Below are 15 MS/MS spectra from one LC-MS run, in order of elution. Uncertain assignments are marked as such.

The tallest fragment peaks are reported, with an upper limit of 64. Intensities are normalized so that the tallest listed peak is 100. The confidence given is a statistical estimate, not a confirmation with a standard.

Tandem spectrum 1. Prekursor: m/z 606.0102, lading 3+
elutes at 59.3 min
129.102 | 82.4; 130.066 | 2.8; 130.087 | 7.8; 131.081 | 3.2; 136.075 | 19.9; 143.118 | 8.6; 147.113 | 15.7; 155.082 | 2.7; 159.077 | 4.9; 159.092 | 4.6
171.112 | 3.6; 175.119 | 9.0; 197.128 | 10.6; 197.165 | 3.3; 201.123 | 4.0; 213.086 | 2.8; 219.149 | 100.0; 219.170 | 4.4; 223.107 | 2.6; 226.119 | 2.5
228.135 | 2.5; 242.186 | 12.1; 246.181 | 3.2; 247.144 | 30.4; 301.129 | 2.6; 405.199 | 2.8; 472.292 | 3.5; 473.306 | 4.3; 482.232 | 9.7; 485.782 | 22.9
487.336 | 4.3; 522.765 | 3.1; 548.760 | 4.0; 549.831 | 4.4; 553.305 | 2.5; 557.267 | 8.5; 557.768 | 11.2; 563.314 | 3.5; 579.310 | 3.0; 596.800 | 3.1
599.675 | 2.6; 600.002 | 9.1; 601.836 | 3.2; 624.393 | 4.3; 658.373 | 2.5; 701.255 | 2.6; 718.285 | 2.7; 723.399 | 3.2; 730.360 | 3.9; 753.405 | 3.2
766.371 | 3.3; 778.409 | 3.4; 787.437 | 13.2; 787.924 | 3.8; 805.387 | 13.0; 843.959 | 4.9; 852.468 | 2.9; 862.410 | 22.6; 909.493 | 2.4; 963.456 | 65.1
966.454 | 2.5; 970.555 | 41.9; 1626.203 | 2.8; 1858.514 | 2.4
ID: KLEELATGSVYHALRK isolated at M+1 90%
Peak assignments: 129.102 y1-H2O+; 130.087 y1-NH3+; 136.075 Y immonium; 147.113 y1+; 242.186 b2+; 487.336 y4+; 599.675 precursor-H2O+++; 600.002 precursor-NH3+++; 601.836 y11++; 624.393 y5+; 658.373 y12++; 778.409 y14-H2O++; 843.959 y15++

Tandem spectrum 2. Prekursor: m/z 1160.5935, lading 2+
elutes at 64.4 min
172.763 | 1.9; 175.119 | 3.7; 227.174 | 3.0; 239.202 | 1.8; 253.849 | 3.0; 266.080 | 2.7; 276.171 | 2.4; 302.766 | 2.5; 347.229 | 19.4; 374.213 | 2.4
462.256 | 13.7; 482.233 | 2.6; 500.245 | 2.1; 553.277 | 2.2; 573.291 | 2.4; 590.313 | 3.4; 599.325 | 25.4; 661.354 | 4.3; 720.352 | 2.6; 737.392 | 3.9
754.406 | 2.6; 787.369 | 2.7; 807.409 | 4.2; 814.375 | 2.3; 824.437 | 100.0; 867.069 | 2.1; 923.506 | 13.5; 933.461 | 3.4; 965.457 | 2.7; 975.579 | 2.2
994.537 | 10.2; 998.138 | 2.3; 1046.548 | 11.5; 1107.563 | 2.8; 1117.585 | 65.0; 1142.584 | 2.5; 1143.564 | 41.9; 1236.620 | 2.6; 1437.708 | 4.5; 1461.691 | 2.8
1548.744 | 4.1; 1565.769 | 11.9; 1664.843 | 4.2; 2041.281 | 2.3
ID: LLENANVQSNNQAVPQPQAQR isolated at M+1 99%
Peak assignments: 175.119 y1+; 227.174 b2+; 374.213 y3+; 599.325 y5+; 754.406 b7+; 807.409 y7-NH3+; 824.437 y7+; 923.506 y8+; 994.537 y9+; 1437.708 y13+; 1548.744 y14-NH3+; 1565.769 y14+; 1664.843 y15+

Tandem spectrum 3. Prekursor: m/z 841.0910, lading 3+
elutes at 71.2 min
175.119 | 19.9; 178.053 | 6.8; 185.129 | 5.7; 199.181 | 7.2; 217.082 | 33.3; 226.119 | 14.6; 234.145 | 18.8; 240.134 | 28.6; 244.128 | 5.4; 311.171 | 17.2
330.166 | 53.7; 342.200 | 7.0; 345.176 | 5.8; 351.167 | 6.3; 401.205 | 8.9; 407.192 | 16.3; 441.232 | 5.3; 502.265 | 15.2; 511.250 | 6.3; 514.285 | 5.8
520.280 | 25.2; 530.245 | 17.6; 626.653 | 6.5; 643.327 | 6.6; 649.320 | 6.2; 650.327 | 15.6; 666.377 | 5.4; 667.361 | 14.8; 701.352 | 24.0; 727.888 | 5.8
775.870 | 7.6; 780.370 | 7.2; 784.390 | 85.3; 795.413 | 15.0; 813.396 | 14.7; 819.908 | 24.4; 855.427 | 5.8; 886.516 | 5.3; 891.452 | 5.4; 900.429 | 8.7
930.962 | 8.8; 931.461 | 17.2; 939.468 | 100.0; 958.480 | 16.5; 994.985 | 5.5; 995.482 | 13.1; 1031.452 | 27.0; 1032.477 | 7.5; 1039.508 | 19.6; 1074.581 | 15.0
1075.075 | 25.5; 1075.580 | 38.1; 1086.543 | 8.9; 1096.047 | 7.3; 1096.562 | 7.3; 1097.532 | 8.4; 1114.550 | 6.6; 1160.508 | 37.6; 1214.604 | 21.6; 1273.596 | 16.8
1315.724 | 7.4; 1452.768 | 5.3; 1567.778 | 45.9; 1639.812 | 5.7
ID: TDILAEPAAAPQQQQYQGGLQHR isolated at M+1 99%
Peak assignments: 175.119 y1+; 185.129 internal-LA; 217.082 b2+; 226.119 internal-PQ; 240.134 internal-PAA; 311.171 internal-PAAA; 330.166 b3+; 342.200 internal-DIL; 514.285 b5+; 643.327 b6+; 650.327 y6-NH3+; 667.361 y6+; 775.870 y13-NH3++; 784.390 y13++; 795.413 y7+; 819.908 y14++; 855.427 y15++; 930.962 y17-NH3++; 931.461 y17-NH3++ isotope; 939.468 y17++; 958.480 y8+; 994.985 y18-H2O++; 995.482 y18-NH3++; 1039.508 y19++; 1086.543 y9+; 1096.047 y20++; 1214.604 y10+; 1567.778 y13+

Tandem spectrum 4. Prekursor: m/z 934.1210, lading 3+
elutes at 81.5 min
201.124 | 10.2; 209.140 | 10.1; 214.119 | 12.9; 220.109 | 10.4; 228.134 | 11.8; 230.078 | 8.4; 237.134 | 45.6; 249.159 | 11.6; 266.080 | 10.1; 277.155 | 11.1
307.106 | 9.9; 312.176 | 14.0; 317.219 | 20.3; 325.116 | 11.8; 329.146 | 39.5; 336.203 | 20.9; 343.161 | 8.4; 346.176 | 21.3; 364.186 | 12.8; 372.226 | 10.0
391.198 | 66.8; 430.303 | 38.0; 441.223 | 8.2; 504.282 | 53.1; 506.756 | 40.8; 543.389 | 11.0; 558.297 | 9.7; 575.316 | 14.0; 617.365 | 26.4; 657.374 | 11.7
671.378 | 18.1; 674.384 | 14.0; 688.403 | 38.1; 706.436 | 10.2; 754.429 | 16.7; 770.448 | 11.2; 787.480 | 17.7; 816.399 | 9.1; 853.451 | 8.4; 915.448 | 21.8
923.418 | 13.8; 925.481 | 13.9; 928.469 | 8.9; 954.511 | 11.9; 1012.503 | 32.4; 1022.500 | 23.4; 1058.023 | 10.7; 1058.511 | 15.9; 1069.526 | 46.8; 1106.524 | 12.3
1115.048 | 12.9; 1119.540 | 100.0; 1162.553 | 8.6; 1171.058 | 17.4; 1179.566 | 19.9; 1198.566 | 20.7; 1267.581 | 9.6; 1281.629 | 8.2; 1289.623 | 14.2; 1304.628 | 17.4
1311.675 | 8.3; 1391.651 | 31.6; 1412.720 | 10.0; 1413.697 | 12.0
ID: VHVEFSDEKDSITLEGPPEQVESAR isolated at M+2 90%
Peak assignments: 209.140 a2+; 237.134 b2+; 336.203 b3+; 506.756 y9++; 915.448 y8+; 928.469 y17++; 1012.503 y9+; 1069.526 y10+; 1119.540 b20++; 1198.566 y11+; 1281.629 y23++; 1311.675 y12+; 1412.720 y13+

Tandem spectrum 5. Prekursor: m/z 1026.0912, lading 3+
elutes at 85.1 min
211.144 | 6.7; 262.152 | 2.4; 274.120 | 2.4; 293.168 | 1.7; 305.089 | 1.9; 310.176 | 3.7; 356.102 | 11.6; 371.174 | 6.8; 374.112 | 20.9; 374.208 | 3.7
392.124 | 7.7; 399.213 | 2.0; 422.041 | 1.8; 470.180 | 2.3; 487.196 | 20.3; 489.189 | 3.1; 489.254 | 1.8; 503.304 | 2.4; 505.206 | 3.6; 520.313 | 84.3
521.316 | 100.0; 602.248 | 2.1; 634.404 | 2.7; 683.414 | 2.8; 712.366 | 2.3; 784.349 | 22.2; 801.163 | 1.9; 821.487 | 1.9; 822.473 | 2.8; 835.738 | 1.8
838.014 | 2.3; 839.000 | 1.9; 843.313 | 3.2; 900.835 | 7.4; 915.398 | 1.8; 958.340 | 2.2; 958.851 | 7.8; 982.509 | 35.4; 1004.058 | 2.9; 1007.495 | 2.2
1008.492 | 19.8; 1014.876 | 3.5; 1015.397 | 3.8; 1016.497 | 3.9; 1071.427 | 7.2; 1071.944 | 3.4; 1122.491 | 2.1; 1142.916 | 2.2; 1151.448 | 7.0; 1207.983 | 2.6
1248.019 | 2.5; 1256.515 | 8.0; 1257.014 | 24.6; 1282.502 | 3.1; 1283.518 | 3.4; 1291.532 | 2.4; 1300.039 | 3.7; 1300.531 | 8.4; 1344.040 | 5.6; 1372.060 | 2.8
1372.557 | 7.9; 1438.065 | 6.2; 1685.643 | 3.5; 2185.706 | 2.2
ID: SLMGSSPLC[Carbamidomethyl]LIDDC[Carbamidomethyl]QDC[Carbamidomethyl]SNHPC[Carbamidomethyl]QHSR isolated at M+2 99%
Peak assignments: 262.152 y2+; 371.174 b4-H2O+; 399.213 y3+; 784.349 y6+; 843.313 y13++; 900.835 y14++; 915.398 b9-H2O+; 958.340 y15++; 1014.876 y16++; 1071.427 y17++; 1122.491 y9+; 1142.916 y18-NH3++; 1151.448 y18++; 1207.983 y19++; 1248.019 y20-NH3++; 1256.515 y20++; 1257.014 y20++ isotope; 1282.502 y10+; 1291.532 y21-NH3++; 1300.039 y21++; 1300.531 y21++ isotope; 1372.060 y23++; 1372.557 y23++ isotope; 1685.643 y13+

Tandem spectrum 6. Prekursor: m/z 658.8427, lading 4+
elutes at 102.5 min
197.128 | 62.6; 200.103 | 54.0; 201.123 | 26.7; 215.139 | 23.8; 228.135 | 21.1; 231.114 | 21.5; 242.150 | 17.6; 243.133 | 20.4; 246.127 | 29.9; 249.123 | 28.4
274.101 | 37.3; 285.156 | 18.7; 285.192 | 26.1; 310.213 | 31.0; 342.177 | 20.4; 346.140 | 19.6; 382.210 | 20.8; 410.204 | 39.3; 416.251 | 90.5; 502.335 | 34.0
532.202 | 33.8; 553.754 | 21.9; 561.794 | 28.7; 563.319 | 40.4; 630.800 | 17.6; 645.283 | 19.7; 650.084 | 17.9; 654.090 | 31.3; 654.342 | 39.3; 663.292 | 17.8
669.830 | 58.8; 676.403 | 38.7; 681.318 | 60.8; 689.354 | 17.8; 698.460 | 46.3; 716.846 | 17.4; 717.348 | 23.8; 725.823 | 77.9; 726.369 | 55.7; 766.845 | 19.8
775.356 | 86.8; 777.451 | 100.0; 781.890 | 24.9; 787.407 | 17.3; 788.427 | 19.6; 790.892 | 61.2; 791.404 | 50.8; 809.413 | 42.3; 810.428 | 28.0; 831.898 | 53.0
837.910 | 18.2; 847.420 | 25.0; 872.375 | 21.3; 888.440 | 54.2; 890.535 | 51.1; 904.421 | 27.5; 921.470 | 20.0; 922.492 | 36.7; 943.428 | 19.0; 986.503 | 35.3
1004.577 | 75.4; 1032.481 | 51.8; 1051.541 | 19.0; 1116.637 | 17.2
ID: QLIKPDDQLELSEAELKEEFTR isolated at M+1 95%
Peak assignments: 242.150 b2+; 561.794 y9++; 654.090 precursor-H2O++++; 654.342 precursor-NH3++++; 669.830 y11++; 681.318 y5+; 726.369 y12++; 781.890 y13-H2O++; 790.892 y13++; 791.404 y6-H2O+; 809.413 y6+; 810.428 b7+; 847.420 y14++; 921.470 b8-NH3+; 922.492 y7+; 1051.541 y8+

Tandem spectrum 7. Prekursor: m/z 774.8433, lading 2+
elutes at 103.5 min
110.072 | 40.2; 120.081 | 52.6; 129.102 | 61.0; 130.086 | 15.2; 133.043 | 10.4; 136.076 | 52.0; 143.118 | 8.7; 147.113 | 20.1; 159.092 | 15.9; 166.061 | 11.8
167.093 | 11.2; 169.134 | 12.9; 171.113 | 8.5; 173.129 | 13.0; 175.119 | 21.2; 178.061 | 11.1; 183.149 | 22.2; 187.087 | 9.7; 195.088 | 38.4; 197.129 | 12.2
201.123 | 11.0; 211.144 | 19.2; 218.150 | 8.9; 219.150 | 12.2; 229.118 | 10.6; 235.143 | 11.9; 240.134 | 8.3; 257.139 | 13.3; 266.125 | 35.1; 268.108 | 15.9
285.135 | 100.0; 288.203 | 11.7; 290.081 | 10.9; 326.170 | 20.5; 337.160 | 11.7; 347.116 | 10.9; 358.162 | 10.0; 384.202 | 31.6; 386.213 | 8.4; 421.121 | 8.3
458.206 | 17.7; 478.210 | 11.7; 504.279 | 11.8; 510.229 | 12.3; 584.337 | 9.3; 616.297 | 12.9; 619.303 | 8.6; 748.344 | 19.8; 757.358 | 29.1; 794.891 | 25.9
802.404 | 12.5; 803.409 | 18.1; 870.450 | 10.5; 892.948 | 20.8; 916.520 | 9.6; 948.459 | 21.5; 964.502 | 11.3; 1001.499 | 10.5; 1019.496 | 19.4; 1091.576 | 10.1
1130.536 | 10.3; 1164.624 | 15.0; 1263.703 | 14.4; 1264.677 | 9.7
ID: AWC[Carbamidomethyl]EMIGSQYFR isolated at M+1 70%
Peak assignments: 120.081 F immonium; 133.043 C(cam) immonium; 136.076 Y immonium; 159.092 W immonium; 175.119 y1+; 757.358 y6+; 870.450 y7+; 1001.499 y8+; 1130.536 y9+

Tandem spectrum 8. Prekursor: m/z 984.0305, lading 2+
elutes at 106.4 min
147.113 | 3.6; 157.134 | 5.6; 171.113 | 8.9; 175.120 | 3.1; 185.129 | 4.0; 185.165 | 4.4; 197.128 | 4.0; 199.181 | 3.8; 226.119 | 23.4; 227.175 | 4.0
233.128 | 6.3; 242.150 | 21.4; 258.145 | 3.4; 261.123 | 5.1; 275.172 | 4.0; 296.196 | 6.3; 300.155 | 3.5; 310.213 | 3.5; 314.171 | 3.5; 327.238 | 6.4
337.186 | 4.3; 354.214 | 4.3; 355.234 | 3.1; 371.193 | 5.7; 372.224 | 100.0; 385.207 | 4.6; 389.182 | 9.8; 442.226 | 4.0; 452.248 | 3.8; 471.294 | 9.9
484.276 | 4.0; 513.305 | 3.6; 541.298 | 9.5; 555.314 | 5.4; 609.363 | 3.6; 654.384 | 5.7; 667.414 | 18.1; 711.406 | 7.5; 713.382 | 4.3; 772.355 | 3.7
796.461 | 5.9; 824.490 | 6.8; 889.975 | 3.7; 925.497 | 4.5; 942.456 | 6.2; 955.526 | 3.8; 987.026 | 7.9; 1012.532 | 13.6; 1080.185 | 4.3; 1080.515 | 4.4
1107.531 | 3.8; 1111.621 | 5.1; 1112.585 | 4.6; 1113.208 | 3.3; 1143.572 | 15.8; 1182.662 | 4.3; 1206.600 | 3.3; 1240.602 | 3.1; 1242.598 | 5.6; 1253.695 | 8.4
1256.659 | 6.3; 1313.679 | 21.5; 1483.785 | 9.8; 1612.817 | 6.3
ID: KDN[Deamidated]ELIAAAQGVLNGTVPR 30%; or KDNELIAAAQGVLNGTVPR isolated at M+1 25%
Deamidation and a 13C precursor both add about 1 Da.
Peak assignments, taking the likeliest candidate: 175.120 y1+; 226.119 b2-H2O+; 354.214 y3-NH3+; 1111.621 y11+; 1182.662 y12+; 1253.695 y13+

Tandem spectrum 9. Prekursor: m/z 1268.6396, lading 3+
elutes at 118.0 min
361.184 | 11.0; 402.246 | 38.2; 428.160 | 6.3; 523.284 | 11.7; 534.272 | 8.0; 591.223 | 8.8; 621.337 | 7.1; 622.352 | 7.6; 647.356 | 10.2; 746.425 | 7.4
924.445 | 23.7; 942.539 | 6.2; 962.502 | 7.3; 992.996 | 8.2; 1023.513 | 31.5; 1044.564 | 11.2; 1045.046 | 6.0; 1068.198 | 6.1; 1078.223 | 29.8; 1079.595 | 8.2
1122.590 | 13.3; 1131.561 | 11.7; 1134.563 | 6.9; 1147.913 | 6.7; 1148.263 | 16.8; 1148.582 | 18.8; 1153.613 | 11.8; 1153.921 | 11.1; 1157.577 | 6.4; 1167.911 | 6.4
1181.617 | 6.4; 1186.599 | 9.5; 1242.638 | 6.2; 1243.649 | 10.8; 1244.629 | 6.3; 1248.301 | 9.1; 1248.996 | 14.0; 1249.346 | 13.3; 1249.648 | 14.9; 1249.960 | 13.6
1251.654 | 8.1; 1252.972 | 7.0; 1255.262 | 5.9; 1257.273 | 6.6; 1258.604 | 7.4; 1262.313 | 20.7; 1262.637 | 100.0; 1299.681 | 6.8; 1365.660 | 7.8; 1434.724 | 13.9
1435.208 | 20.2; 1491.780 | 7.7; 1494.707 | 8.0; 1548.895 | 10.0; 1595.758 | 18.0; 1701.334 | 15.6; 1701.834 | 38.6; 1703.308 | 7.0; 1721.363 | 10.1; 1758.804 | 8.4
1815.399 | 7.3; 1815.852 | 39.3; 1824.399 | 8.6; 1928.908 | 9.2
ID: MNVPESFLPRNMNANLRMQFLGYHLNIAEVGAR isolated at M+1 20%; or MNVPESFLPRNMNANLRMQ[Deamidated]FLGYHLNIAEVGAR 5%; or MNVPESFLPRNMNAN[Deamidated]LRMQFLGYHLNIAEVGAR 5%
Peak assignments, taking the likeliest candidate: 402.246 y4+; 942.539 y9+; 992.996 b17++; 1044.564 y18++; 1079.595 y10+; 1262.313 precursor-H2O+++; 1262.637 precursor-NH3+++; 1299.681 y12+; 1434.724 y25-NH3++; 1701.334 b29++; 1701.834 b29++ isotope; 1721.363 y30-NH3++

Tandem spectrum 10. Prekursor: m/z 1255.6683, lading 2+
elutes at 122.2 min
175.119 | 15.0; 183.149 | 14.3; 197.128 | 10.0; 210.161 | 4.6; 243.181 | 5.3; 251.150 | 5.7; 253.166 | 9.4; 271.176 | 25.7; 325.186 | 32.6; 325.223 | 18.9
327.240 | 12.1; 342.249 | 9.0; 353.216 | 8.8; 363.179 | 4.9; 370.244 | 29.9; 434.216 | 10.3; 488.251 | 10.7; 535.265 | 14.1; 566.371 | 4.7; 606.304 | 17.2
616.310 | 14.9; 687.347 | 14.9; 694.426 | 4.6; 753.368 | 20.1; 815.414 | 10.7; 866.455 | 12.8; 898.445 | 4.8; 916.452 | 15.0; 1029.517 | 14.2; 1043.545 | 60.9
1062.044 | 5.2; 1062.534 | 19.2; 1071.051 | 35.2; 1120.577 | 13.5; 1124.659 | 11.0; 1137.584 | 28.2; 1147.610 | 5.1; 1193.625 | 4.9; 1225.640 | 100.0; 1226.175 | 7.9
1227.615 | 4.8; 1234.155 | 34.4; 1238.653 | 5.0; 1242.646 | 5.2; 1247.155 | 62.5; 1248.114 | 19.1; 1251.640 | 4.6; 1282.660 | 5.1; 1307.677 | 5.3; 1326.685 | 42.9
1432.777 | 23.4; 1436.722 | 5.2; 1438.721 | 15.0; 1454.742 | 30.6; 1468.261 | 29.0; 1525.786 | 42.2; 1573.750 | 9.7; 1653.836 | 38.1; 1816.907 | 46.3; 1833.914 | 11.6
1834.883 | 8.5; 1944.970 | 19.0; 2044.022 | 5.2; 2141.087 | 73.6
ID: [Carbamyl]-KVVPVQYQAQTPVYLFATAGMR 70%; or K[Carbamyl]VVPVQYQAQTPVYLFATAGMR 20%
Same sequence; the site is what is uncertain.
Peak assignments, taking the likeliest candidate: 175.119 y1+; 197.128 internal-VP; 243.181 a2+; 253.166 b2-H2O+; 271.176 b2+; 325.186 internal-PVQ; 342.249 a3+; 353.216 b3-NH3+; 363.179 y3+; 370.244 b3+; 434.216 y4+; 488.251 internal-PVQY; 535.265 y5+; 566.371 b5+; 606.304 y6+; 616.310 internal-PVQYQ; 687.347 internal-PVQYQA; 694.426 b6+; 753.368 y7+; 866.455 y8+; 1029.517 y9+; 1062.044 y19-H2O++; 1062.534 y19-NH3++; 1071.051 y19++; 1120.577 y20++; 1225.640 y11+; 1247.155 precursor-NH3++; 1326.685 y12+; 1436.722 y13-H2O+; 1454.742 y13+; 1525.786 y14+; 1653.836 y15+; 1816.907 y16+; 1944.970 y17+; 2044.022 y18+; 2141.087 y19+

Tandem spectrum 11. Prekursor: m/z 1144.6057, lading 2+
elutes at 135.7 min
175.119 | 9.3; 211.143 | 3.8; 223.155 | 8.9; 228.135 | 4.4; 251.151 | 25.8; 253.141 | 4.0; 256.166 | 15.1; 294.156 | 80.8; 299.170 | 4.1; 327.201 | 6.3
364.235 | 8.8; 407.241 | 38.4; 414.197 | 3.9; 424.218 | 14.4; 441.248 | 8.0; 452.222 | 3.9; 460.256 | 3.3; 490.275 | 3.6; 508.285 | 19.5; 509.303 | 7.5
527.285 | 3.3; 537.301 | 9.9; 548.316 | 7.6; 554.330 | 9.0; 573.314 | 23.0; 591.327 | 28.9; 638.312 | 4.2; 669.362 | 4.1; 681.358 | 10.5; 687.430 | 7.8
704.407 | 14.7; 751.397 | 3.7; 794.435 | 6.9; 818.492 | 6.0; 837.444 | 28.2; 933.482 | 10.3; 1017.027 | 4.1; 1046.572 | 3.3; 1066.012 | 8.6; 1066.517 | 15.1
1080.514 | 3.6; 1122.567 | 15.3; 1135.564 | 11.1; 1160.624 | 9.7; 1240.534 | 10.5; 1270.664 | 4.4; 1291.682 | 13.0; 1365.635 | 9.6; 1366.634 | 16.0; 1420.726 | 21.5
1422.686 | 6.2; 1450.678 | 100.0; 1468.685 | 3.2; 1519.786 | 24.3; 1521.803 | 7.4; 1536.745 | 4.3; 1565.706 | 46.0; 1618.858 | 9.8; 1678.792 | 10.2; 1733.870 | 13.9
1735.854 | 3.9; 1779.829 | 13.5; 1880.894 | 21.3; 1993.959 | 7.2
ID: AAIANLDVVEMNLDMAKDLLK isolated at M+1 99%
Peak assignments: 256.166 b3+; 299.170 internal-IAN; 327.201 b4+; 414.197 internal-ANLD; 424.218 b5-NH3+; 441.248 b5+; 537.301 b6-NH3+; 554.330 b6+; 669.362 b7+; 687.430 y6+; 751.397 b8-NH3+; 818.492 y7+; 1046.572 y9+; 1160.624 y10+; 1291.682 y11+; 1420.726 y12+; 1519.786 y13+; 1618.858 y14+; 1733.870 y15+

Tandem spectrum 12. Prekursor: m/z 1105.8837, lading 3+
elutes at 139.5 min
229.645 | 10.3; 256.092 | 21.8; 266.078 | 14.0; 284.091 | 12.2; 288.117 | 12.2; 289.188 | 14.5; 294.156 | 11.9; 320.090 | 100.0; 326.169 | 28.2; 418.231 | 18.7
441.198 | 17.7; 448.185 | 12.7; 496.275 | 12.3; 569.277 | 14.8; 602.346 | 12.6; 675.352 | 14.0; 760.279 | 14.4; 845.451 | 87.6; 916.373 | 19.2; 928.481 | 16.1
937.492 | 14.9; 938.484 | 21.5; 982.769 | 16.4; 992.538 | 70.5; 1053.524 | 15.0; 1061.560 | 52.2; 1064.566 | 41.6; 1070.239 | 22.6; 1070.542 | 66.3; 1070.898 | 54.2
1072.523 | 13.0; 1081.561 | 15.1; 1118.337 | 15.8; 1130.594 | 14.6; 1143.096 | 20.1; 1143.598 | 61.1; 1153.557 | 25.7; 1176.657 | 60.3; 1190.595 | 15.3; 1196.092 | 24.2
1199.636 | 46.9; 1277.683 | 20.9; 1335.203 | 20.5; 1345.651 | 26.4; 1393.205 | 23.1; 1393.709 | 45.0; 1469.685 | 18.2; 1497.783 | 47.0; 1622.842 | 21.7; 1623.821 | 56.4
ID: M[Oxidation]GDPLDDGVIYGPLHNEQAVAIYLNAIEAAK isolated at M+2 90%
Peak assignments: 256.092 b3-CH4SO+; 289.188 y3+; 320.090 b3+; 326.169 internal-DPL; 418.231 y4+; 441.198 internal-DPLD; 602.346 y6+; 760.279 b7+; 916.373 b9+; 992.538 y9+; 1061.560 y20++; 1143.096 y21++; 1143.598 y21++ isotope; 1176.657 y11+; 1199.636 y22++; 1277.683 y24++; 1335.203 y25++; 1497.783 y28++

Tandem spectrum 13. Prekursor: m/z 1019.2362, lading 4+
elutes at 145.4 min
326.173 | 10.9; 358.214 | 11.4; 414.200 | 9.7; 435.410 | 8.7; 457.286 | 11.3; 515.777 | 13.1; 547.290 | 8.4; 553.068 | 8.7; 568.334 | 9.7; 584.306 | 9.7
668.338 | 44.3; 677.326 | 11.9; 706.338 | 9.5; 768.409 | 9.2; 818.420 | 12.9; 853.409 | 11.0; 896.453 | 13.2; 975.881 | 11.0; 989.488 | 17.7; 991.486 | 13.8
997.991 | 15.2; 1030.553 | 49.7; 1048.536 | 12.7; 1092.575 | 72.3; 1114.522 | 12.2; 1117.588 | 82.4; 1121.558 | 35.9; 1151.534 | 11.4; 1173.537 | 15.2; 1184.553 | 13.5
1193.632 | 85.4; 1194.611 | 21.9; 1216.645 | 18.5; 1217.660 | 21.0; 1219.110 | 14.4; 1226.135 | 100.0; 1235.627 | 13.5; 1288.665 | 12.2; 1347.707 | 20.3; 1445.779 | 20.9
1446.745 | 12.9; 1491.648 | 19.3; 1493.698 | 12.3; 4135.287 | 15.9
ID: DKSDLFFC[Carbamidomethyl]DYSLMPLFVQENYLMVSPSQASGDLKK isolated at M+1 80%; or DKSDLFFC[Carbamidomethyl]DYSLMPLFVQEN[Deamidated]YLMVSPSQASGDLKK 5%
Deamidation and a 13C precursor both add about 1 Da.
Peak assignments, taking the likeliest candidate: 358.214 internal-PLF; 515.777 y10++; 706.338 b6+; 853.409 b7+; 989.488 y18-NH3++; 997.991 y18++; 1030.553 y10+; 1117.588 y11+; 1216.645 y12+; 1226.135 y22++; 1347.707 y13+; 1491.648 b12+

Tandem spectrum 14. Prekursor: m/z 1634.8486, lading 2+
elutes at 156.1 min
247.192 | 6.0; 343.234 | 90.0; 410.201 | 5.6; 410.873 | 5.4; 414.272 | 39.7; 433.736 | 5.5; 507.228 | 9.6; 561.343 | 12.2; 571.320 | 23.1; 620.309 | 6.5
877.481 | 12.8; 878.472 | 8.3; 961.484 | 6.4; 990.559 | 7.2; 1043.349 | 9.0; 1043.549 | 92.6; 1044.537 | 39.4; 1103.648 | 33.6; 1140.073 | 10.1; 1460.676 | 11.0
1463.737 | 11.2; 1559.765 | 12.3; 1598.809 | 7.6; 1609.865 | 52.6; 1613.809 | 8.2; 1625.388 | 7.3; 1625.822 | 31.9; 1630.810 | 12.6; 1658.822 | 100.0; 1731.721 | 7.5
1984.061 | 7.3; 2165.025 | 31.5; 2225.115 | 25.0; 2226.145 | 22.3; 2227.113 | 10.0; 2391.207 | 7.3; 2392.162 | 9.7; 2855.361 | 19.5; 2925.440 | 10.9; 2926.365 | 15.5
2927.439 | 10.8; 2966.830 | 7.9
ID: RIETAPFLDAC[Carbamidomethyl]GEVVPFFDLLGSTAFAPVK isolated at M+1 90%
Peak assignments: 343.234 y3+; 414.272 y4+; 507.228 internal-PFFD; 561.343 y5+; 571.320 b5+; 620.309 internal-PFFDL; 877.481 y9+; 990.559 y10+; 1043.549 b9+; 1103.648 y11+; 1460.676 b13+; 1559.765 b14+; 1609.865 y15+; 1625.822 precursor-NH3++; 1658.822 b15+; 2165.025 b19+; 2225.115 y21+; 2391.207 b21+; 2925.440 b27+

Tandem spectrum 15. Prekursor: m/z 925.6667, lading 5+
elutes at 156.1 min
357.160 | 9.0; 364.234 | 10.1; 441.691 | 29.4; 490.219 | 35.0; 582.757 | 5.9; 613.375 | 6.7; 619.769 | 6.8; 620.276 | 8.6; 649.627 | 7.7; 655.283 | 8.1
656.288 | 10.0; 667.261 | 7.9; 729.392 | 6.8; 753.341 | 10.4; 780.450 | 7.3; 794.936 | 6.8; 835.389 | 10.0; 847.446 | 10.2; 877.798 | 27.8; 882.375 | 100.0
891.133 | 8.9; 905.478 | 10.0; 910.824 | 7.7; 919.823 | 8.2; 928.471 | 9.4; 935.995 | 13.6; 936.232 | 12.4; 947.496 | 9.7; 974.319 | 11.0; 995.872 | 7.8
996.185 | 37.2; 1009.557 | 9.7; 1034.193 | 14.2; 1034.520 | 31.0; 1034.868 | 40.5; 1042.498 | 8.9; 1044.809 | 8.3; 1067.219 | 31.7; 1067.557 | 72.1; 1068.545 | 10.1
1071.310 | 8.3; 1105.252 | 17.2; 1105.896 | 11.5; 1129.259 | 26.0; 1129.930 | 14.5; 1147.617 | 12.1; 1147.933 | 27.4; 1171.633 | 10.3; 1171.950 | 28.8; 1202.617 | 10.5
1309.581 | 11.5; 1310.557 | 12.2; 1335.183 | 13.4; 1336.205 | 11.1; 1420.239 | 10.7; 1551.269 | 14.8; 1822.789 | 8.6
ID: HIIC[Carbamidomethyl]DNEPMAGALVDFGLYFFHN[Deamidated]LHVRLAANSAPYFYLPK isolated at M+2 45%; or HIIC[Carbamidomethyl]DNEPMAGALVDFGLYFFHNLHVRLAAN[Deamidated]SAPYFYLPK isolated at M+2 40%
Peak assignments, taking the likeliest candidate: 357.160 internal-PMAG; 364.234 b3+; 441.691 b7++; 490.219 b8++; 619.769 b11++; 620.276 b11++ isotope; 655.283 b12++; 753.341 b6+; 882.375 b7+; 996.185 y25+++; 1034.520 y26+++; 1067.557 y27+++; 1068.545 y9-NH3+; 1105.252 y28+++; 1147.933 y30+++; 1171.633 y31+++; 1309.581 b12+; 1335.183 y22++; 1420.239 y24++; 1551.269 y26++

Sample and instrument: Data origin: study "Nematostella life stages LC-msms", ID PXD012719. The biological source of the sample is Nematostella vectensis. Digestion was done with trypsin. Fragment spectra were generated by HCD and measured on Q Exactive.